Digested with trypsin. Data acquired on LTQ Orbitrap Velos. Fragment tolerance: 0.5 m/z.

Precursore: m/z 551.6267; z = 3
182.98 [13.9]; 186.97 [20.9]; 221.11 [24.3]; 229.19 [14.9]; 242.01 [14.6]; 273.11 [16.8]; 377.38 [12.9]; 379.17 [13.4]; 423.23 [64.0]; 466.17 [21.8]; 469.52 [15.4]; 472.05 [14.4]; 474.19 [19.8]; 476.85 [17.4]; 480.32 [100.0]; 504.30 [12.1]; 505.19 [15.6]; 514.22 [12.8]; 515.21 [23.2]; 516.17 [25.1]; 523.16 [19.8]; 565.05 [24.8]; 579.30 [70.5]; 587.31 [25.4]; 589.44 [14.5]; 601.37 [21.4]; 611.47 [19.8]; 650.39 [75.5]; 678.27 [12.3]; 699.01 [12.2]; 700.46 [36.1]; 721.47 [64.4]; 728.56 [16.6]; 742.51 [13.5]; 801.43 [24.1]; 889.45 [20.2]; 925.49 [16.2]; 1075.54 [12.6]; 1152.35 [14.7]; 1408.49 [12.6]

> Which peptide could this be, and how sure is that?
DASDVLVTMAAVGYLK
Confidence: secure, 99%

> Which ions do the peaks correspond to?
ion	m/z
b2	186.97
y3	423.23
y4	480.32
y5	579.30
b12++	587.31
b6	601.37
y6	650.39
b7	700.46
y7	721.47
b8	801.43

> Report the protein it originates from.
Glycosomal membrane protein, putative (CGC21_22635, A0A3S7X1W3), residues 177 to 192 (other genes whose proteins hold it: 1).

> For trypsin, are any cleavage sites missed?
Count: 0.

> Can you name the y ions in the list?
y3, y4, y5, y6 and y7.